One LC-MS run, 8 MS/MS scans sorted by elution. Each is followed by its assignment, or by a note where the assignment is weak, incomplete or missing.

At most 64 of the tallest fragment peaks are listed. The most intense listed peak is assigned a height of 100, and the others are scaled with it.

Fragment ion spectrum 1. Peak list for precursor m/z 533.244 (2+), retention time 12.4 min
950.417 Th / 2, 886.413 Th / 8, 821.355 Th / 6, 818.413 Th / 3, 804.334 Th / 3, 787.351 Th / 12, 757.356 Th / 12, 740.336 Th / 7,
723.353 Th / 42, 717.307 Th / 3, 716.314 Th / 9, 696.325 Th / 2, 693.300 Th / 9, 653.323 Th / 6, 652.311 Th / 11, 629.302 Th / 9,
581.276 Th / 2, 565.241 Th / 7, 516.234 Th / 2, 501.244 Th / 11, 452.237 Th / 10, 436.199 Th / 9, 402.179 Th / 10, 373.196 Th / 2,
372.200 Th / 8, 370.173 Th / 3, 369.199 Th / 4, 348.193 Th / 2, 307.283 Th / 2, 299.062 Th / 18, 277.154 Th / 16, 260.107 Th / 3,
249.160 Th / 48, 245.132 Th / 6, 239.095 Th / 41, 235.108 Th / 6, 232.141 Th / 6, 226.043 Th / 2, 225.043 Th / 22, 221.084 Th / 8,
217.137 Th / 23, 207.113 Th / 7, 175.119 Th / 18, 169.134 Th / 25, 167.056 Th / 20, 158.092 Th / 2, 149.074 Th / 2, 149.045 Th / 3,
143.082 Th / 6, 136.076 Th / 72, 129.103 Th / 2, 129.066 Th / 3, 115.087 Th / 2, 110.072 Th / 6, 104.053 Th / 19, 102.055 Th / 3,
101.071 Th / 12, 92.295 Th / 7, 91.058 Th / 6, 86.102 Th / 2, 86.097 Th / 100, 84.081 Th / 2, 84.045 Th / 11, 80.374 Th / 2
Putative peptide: IMQQEGM(ox)GR - 90%
Modified residues: oxidation on M7; Monoisotopic mass: 1064.4743 Da
Fragment annotation:
y1 +R 175.12
y2 +G 232.14
y4 +GM(ox) 436.20
y5 +E 565.24
y6 +Q 693.30
y7 +Q 821.36
b2 +IM 245.13
y1-NH3 158.09
y4-CH4SO 372.20
y5-CH4SO 501.24
y6-CH4SO 629.30
y7-CH4SO 757.36
y7-NH3 804.33
y7-H2O^2 402.18
a2 217.14
E-H2O immonium 84.05
L/I immonium 86.10
Q immonium 101.07
E immonium 102.06
M immonium 104.05

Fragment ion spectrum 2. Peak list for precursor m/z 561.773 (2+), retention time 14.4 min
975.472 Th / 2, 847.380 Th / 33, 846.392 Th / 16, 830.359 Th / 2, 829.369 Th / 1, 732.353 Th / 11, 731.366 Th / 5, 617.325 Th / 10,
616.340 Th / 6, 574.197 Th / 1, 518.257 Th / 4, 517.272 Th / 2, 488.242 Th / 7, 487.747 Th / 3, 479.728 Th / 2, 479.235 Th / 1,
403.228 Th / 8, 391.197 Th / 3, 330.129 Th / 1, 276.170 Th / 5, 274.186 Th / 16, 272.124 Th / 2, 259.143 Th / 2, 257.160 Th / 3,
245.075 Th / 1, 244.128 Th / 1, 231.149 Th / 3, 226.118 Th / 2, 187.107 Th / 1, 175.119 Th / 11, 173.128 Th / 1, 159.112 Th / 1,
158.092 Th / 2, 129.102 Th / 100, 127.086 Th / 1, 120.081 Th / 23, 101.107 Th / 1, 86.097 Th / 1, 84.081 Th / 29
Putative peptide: FKDDVN(deam)EVR - 99%
Modified residues: deamidation on N6; Monoisotopic mass: 1121.5353 Da
Fragment annotation:
y1 +R 175.12
y2 +V 274.19
y3 +E 403.23
y4 +N(deam) 518.26
y5 +V 617.33
y6 +D 732.35
y7 +D 847.38
y8 +K 975.47
y8^2 488.24
b2 +FK 276.17
b3 +D 391.20
y1-NH3 158.09
y2-NH3 257.16
y7-H2O 829.37
y7-NH3 830.36
y8-H2O^2 479.24
y8-NH3^2 479.73
b2-NH3 259.14
internal KD 244.13
internal N(deam)E 245.08
internal DDV 330.13
K-NH3 immonium 84.08
K immonium 101.11
F immonium 120.08

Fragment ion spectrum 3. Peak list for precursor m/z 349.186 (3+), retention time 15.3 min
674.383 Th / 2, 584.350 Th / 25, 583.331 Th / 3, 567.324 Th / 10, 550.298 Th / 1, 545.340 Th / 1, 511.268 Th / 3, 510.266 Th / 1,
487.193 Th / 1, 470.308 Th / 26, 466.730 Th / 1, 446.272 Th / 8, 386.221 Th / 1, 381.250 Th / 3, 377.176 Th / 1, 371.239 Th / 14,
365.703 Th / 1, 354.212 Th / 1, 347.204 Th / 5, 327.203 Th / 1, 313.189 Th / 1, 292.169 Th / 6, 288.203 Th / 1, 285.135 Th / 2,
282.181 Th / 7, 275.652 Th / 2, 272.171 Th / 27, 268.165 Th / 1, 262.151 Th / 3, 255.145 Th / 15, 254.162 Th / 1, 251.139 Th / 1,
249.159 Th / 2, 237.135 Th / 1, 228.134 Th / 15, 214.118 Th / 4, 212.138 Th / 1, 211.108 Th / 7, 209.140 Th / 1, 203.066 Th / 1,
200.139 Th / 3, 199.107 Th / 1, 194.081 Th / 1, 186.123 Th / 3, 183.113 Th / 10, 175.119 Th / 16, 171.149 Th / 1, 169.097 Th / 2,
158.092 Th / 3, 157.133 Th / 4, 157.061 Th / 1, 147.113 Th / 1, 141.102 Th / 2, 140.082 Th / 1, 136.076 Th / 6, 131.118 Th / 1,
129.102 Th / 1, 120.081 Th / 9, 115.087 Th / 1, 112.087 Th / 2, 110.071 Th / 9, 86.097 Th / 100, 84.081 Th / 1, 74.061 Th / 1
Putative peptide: ISDFHVATR - 99%
Modified residues: none; Monoisotopic mass: 1044.5352 Da
Fragment annotation:
y1 +R 175.12
y3 +AT 347.20
y4 +V 446.27
y5 +H 583.33
y5^2 292.17
y6^2 +F 365.70
y8^2 +SD 466.73
y1-NH3 158.09
b2-H2O 183.11
internal SD 203.07
internal HV-CO 209.14
internal HV 237.14
internal FH 285.14
internal SDFH 487.19
T immonium 74.06
L/I immonium 86.10
H immonium 110.07
R-NH3 immonium 112.09
F immonium 120.08

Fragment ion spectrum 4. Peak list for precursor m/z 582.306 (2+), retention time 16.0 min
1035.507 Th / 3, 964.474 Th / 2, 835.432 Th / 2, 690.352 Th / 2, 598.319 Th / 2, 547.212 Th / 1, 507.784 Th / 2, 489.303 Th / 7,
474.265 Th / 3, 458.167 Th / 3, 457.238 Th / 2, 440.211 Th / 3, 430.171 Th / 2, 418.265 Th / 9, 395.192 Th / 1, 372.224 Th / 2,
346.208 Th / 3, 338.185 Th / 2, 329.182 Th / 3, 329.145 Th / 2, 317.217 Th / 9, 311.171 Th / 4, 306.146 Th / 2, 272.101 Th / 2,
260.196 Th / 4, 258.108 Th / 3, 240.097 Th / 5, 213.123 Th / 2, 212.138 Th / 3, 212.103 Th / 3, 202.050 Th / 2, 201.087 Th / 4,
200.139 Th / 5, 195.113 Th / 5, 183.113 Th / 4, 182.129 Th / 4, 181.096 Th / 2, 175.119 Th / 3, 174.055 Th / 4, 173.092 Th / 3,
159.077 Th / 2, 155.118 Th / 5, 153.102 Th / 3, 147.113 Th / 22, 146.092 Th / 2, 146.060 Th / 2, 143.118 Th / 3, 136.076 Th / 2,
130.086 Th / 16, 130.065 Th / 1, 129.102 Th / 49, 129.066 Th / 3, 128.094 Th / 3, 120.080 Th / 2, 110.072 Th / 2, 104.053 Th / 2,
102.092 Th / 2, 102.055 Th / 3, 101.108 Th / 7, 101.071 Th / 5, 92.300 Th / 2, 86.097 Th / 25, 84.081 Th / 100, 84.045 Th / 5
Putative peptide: KAEQW(diox)ATGLK - 90%
Modified residues: dioxidation on W5; Monoisotopic mass: 1162.5982 Da
Fragment annotation:
y1 +K 147.11
y2 +L 260.20
y3 +G 317.22
y4 +T 418.27
y5 +A 489.30
y7 +QW(diox) 835.43
y8 +E 964.47
y9 +A 1035.51
b2 +KA 200.14
b3 +E 329.18
b4 +Q 457.24
y1-H2O 129.10
y1-NH3 130.09
y6-NH3 690.35
b2-H2O 182.13
b2-NH3 183.11
b3-H2O 311.17
b4-NH3 440.21
a1 101.11
internal AEQ 329.15
internal AEQW(diox) 547.21
E-H2O immonium 84.05
K-NH3 immonium 84.08
L/I immonium 86.10
Q immonium 101.07
E immonium 102.06

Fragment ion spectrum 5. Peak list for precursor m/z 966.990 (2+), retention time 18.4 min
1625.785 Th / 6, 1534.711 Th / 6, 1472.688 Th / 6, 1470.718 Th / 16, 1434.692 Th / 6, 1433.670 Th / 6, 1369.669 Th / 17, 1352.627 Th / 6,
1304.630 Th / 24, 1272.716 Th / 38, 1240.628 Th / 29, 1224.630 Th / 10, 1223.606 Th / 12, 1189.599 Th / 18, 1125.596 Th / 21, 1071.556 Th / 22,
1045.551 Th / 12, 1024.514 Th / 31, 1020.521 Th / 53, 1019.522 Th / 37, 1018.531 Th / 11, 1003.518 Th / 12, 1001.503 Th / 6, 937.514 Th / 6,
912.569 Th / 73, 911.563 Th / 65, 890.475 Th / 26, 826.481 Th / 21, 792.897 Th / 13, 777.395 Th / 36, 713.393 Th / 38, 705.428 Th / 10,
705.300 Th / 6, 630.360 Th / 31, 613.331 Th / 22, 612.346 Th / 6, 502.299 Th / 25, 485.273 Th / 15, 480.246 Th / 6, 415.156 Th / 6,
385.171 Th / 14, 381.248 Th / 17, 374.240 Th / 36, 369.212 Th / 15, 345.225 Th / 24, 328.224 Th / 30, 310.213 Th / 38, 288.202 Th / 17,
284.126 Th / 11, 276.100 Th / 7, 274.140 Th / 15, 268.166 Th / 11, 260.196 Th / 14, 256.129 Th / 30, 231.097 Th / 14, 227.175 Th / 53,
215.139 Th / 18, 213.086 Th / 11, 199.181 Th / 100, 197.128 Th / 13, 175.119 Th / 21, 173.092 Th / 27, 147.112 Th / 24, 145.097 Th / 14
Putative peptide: LITATEN(deam)GNQLM(ox)QQNIK - 99%
Modified residues: deamidation on N7 and oxidation on M12; Monoisotopic mass: 1931.9622 Da
Fragment annotation:
y1 +K 147.11
y2 +I 260.20
y3 +N 374.24
y4 +Q 502.30
y5 +Q 630.36
y6 +M(ox) 777.40
y7 +L 890.48
y8 +Q 1018.53
y10 +GN 1189.60
y11 +N(deam) 1304.63
y12 +E 1433.67
y13 +T 1534.71
b2 +LI 227.18
b3 +T 328.22
y4-NH3 485.27
y5-NH3 613.33
y6-CH4SO 713.39
y7-CH4SO 826.48
y8-NH3 1001.50
y10-CH4SO 1125.60
y11-CH4SO 1240.63
y12-CH4SO 1369.67
y13-CH4SO 1470.72
b3-H2O 310.21
b4-H2O 381.25
a2 199.18
internal TAT-H2O 256.13
internal TAT 274.14
internal N(deam)GNQ 415.16

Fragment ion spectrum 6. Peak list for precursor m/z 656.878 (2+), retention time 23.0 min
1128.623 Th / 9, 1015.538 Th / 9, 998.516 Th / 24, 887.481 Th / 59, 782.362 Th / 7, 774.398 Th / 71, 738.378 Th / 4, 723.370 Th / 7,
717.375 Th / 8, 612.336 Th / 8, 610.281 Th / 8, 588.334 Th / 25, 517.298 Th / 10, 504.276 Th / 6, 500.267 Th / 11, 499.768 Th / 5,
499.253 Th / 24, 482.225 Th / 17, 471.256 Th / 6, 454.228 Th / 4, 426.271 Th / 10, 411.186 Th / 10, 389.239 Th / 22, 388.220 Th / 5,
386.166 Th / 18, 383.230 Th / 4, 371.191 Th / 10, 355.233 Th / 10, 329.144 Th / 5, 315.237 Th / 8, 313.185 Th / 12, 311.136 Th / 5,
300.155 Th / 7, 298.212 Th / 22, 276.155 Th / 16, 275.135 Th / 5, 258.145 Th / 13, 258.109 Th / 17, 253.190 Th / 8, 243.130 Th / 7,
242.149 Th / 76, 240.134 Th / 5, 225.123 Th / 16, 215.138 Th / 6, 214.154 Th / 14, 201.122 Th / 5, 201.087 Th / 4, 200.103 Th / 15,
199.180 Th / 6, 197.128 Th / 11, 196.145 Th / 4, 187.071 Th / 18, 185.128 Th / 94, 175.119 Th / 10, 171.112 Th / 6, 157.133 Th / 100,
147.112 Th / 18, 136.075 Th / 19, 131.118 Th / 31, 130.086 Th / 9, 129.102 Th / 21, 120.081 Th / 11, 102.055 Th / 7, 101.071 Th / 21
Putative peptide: AILQLGEAQIEK - 99%
Modified residues: none; Monoisotopic mass: 1311.7398 Da
Fragment annotation:
y1 +K 147.11
y2 +E 276.16
y3 +I 389.24
y4 +Q 517.30
y5 +A 588.33
y6 +E 717.38
y7 +G 774.40
y8 +L 887.48
y9 +Q 1015.54
y10 +L 1128.62
b2 +AI 185.13
b3 +L 298.21
b4 +Q 426.27
y1-H2O 129.10
y1-NH3 130.09
y2-H2O 258.15
y4-NH3 500.27
y9-NH3 998.52
a2 157.13
internal LG 171.11
internal GE 187.07
internal AQ 200.10
internal EA 201.09
internal LQ-CO 214.15
internal LQ 242.15
internal GEA 258.11
internal LGE 300.16
internal EAQ-H2O 311.14
internal AQI 313.19
internal EAQ 329.14
internal ILQ 355.23
internal QIE 371.19
internal GEAQ 386.17
Q immonium 101.07
E immonium 102.06

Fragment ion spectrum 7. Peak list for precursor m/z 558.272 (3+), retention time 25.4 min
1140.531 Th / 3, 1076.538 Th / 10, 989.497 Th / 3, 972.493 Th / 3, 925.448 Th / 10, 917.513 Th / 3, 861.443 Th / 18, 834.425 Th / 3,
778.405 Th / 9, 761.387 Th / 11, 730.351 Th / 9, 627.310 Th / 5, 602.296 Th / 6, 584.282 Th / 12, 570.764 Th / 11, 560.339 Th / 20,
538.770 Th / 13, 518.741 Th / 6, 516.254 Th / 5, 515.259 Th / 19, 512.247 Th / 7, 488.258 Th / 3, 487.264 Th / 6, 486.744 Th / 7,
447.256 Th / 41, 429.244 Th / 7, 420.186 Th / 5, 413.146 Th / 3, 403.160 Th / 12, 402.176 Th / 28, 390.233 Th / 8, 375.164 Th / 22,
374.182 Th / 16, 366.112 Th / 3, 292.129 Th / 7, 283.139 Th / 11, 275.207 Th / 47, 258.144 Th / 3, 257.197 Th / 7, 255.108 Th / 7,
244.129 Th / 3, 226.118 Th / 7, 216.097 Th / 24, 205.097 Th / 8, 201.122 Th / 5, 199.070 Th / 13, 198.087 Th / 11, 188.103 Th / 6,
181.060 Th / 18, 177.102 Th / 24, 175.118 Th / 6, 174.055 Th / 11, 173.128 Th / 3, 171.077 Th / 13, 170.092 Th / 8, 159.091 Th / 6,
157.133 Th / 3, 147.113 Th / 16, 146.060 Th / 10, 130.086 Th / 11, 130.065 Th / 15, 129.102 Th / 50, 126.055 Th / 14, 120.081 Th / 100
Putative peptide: QSGFLSQM(ox)W(diox)IGDKK - 90%
Modified residues: oxidation on M8 and dioxidation on W9; Monoisotopic mass: 1671.7927 Da
Fragment annotation:
y1 +K 147.11
y2 +K 275.21
y3 +D 390.23
y4 +G 447.26
y5 +I 560.34
y6 +W(diox) 778.41
y7 +M(ox) 925.45
y9 +SQ 1140.53
y9^2 570.76
y10^2 +L 627.31
b2 +QS 216.10
b4 +GF 420.19
y1-H2O 129.10
y1-NH3 130.09
y2-H2O 257.20
y4-H2O 429.24
y6-NH3 761.39
y7-CH4SO 861.44
y8-CH4SO 989.50
y8-NH3^2 518.74
y9-CH4SO 1076.54
y9-CH4SO^2 538.77
b2-H2O 198.09
b2-NH3 199.07
b3-H2O 255.11
b4-H2O 402.18
b4-NH3 403.16
b5-H2O 515.26
b6-H2O 602.30
b7-H2O 730.35
a2 188.10
internal LS-CO 173.13
internal GF-CO 177.10
internal LS 201.12
internal GF 205.10
internal DK 244.13
internal SGF 292.13
internal M(ox)W(diox) 366.11
F immonium 120.08
W immonium 159.09

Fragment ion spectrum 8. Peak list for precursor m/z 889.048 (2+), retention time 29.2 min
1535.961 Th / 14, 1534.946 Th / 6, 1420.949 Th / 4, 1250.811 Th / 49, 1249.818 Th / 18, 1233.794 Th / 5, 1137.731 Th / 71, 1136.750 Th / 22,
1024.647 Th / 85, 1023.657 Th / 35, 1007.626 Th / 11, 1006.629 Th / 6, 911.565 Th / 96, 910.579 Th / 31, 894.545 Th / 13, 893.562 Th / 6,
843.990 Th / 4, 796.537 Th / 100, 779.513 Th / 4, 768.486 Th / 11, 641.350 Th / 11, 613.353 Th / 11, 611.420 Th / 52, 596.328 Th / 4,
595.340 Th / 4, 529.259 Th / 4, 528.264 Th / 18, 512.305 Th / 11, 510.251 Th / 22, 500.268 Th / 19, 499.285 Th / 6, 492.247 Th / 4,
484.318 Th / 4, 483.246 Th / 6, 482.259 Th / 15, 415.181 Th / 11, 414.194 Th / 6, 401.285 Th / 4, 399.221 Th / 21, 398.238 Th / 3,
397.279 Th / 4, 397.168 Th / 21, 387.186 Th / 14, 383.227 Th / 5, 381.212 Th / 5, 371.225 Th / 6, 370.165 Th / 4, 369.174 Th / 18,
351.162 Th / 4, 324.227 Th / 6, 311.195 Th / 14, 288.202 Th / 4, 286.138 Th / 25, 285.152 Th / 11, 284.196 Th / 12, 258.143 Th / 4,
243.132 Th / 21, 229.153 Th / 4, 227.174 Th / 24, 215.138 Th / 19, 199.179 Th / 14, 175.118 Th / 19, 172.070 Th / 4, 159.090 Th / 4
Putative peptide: IENGLLLLN(deam)GKPLLIR - 70% / IEN(deam)GLLLLNGKPLLIR - 25%
These differ only in where the modification sits.
Fragment annotation, assuming the first:
y1 +R 175.12
y2 +I 288.20
y3 +L 401.29
y5 +PL 611.42
y7 +GK 796.54
y8 +N(deam) 911.57
y9 +L 1024.65
y10 +L 1137.73
y11 +L 1250.81
y14 +NGL 1534.95
b2 +IE 243.13
b4 +NG 414.19
y7-NH3 779.51
y8-NH3 894.55
y9-NH3 1007.63
y11-NH3 1233.79
b4-NH3 397.17
b5-NH3 510.25
a2 215.14
internal NG 172.07
internal LL-CO 199.18
internal LL 227.17
internal GLL 284.20
internal NGL 285.15
internal LN(deam)G 286.14
internal PLL 324.23
internal GLLL 397.28
internal NGLL 398.24
internal LLN(deam)G 399.22

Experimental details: Proteolysis: trypsin. Fragmentation was done with HCD.